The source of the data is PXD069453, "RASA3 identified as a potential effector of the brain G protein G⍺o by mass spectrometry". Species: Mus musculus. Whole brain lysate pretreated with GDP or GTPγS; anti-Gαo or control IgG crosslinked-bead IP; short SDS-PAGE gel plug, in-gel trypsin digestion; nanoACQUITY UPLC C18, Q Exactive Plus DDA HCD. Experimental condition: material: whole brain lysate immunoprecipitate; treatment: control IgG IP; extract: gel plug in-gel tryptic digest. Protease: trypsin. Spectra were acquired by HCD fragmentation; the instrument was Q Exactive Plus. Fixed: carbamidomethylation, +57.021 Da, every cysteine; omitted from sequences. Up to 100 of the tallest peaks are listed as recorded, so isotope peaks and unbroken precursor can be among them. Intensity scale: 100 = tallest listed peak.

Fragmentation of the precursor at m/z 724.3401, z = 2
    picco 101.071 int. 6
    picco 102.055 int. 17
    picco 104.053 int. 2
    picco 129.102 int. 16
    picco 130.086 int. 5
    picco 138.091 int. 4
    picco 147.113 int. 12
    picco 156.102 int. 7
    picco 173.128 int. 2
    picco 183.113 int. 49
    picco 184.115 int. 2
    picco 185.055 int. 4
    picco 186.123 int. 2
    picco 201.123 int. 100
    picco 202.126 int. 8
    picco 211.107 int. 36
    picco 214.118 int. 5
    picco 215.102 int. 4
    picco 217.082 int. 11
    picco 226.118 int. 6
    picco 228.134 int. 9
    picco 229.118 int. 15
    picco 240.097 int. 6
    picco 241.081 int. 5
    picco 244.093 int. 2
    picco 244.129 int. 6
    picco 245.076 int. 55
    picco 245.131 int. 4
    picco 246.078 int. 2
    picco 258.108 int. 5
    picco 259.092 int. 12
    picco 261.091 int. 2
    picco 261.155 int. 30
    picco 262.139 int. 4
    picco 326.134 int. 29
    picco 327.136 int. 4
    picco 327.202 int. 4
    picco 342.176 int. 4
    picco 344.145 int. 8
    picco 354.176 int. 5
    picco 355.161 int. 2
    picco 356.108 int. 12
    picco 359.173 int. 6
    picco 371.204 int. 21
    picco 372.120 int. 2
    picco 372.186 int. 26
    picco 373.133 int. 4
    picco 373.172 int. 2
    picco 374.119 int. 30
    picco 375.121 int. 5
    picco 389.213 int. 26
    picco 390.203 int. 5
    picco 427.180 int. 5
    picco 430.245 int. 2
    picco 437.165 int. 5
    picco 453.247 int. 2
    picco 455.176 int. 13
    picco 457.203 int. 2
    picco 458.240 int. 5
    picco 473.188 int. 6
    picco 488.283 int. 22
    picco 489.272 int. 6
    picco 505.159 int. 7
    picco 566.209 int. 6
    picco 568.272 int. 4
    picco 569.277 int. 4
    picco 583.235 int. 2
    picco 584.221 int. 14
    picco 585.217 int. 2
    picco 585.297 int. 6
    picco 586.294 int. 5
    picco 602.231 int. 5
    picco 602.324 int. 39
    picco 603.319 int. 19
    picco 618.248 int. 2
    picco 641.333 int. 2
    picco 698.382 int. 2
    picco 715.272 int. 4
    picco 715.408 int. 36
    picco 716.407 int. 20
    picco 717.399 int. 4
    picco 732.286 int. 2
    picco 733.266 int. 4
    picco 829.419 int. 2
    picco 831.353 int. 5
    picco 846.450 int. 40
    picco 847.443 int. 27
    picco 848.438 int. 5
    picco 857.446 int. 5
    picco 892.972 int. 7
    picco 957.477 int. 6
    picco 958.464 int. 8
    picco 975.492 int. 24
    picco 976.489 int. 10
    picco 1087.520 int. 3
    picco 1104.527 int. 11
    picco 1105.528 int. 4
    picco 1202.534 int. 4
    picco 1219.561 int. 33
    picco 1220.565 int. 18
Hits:
1) EVDEQ[Deamidated]MLNVQNK, secure, 99%
Mods: deamidation on Q5
Elemental formula: C59H98N16O24S
Calculated mass: 1446.6661 Da
Mass error: -0.3 ppm
Bond coverage: 10 of 11
Order taken from the database: E1-V2
Marked peaks: 101.071 Imm-Q; 102.055 a1+; 104.053 Imm-M; 129.102 y1-H2O+; 130.086 y1-NH3+; 147.113 y1+; 186.123 int NV-CO; 201.123 a2+; 202.126 a2+ iso1; 211.107 b2-H2O+; 214.118 int NV; 215.102 int VD; 217.082 int DE-CO; 228.134 int LN; 229.118 b2+; 241.081 int EQ[Deamidated]-H2O; 244.129 y2-NH3+; 245.076 int DE; 245.131 int ML; 246.078 int DE iso1; 259.092 int EQ[Deamidated]; 261.091 int Q[Deamidated]M; 261.155 y2+; 326.134 b3-H2O+; 327.136 b3-H2O+ iso1; 327.202 int LNV; 342.176 int NVQ; 344.145 b3+; 356.108 int DEQ[Deamidated]-H2O; 359.173 int MLN; 371.204 y3-H2O+; 372.186 y3-NH3+; 374.119 int DEQ[Deamidated]; 375.121 int DEQ[Deamidated] iso1; 389.213 y3+; 455.176 b4-H2O+; 458.240 int MLNV; 473.188 b4+; 488.283 y4+; 505.159 int DEQ[Deamidated]M; 584.221 b5-H2O+; 585.297 y5-NH3+; 602.231 b5+; 602.324 y5+; 698.382 y6-NH3+; 715.408 y6+; 716.407 y6+ iso1; 733.266 b6+; 829.419 y7-NH3+; 846.450 y7+; 958.464 y8-NH3+; 975.492 y8+; 976.489 y8+ iso1; 1104.527 y9+; 1105.528 y9+ iso1; 1202.534 y10-NH3+; 1219.561 y10+; 1220.565 y10+ iso1